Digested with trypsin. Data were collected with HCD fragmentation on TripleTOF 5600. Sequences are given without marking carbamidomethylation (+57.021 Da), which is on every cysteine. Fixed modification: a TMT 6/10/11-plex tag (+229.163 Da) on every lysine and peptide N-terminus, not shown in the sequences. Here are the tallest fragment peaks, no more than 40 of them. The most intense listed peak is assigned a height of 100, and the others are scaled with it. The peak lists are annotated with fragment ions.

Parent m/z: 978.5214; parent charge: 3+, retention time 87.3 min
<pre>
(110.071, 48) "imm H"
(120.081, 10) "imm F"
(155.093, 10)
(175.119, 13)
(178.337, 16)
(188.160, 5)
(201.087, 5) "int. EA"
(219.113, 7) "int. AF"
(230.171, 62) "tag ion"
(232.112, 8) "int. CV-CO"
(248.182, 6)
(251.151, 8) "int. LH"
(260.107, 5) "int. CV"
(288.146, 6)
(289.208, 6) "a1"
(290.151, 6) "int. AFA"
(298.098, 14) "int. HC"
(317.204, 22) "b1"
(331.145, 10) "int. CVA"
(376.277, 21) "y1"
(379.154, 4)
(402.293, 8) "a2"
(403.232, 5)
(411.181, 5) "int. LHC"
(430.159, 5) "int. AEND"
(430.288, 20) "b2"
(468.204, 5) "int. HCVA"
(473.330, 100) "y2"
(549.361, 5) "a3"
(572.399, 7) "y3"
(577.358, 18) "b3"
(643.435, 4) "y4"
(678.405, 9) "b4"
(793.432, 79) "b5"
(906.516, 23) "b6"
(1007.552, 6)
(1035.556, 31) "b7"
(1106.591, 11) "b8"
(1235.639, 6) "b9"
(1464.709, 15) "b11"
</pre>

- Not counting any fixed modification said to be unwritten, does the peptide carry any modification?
  Negative.

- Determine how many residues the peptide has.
  Residues: 22.

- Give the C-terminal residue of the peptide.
  K, that is, lysine.

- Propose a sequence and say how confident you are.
  SLFTDLEAENDVLHCVAFAVPK, secure

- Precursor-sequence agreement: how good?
  Since the calculated m/z is 978.5210, the error works out to +0.5 ppm.

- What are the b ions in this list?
  b1, b2, b3, b4, b5, b6, b7, b8, b9 and b11.

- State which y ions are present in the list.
  y1, y2, y3 and y4.

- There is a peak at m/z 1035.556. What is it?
  Peak at m/z 1035.556, assigned b7: the first 7 residues (SLFTDLE), charge 1+.